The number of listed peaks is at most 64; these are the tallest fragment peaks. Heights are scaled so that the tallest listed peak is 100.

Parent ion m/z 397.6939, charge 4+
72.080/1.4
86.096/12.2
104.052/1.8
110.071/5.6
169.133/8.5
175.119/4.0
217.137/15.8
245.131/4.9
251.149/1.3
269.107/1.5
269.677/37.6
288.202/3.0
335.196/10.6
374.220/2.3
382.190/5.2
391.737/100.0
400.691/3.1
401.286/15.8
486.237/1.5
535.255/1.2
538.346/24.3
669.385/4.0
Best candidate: MHHIGCQLCFSRR
ID confidence: leaning
Could also be: n/a
Marked peaks: 86.096 is imm L/I | 110.071 is imm H | 175.119 is y1+ | 104.052 is imm M | 486.237 is y12+++ | 269.107 is b2+ | 535.255 is y9++

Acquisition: The enzyme used for digestion was trypsin. Fragmented by CID.